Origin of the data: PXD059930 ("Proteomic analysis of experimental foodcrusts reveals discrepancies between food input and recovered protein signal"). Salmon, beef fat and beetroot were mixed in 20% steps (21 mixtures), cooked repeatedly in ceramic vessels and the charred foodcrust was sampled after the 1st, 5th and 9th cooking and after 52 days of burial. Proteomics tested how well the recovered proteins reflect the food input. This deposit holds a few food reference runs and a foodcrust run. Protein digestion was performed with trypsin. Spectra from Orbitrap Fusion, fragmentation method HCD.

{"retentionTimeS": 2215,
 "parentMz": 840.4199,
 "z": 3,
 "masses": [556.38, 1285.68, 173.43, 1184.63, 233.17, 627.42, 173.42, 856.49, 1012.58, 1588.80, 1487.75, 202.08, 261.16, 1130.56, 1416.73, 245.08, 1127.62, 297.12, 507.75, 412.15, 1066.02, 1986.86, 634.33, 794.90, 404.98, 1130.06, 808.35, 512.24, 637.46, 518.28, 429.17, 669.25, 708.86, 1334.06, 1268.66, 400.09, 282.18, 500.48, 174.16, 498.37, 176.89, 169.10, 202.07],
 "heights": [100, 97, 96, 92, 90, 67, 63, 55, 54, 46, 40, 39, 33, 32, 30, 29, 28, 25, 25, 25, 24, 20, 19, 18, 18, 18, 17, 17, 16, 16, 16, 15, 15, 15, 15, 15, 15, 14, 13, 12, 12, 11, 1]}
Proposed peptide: FLQGQDEITAMTGDGVNDAPALKK
Match confidence: near certain
Mods: none; Molecular formula: C108H175N29O38S; Calculated mass: 2518.2374 Da; Share of listed intensity explained: 66%; Bond coverage: 12 of 23; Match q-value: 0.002; Protein: Calcium-transporting ATPase (atp2a1l, A0A1S3NFL1); Protein positions: 688-711; Organism: Salmo salar; Order taken from the database: F1-L2, G4-I8, G15-V16, N17-D18, P20-K24
Ion assignments: [(556.38, "y(5)"), (627.42, "y(6)"), (856.49, "y(8)"), (1012.58, "y(10)"), (1127.62, "y(11)"), (1184.63, "y(12)"), (1285.68, "y(13)"), (1416.73, "y(14)"), (708.86, "y(14)++"), (1487.75, "y(15)"), (1588.80, "y(16)"), (794.90, "y(16)++"), (1066.02, "y(21)++"), (1130.06, "y(22)++"), (261.16, "b(2)"), (1268.66, "y(13)-NH3"), (634.33, "y(13)-H2O++"), (233.17, "a(2)"), (169.10, "int(AP)"), (245.08, "int(DE)"), (282.18, "int(PAL)"), (429.17, "int(QGQD)"), (1130.56, "y(22)++ 13C")]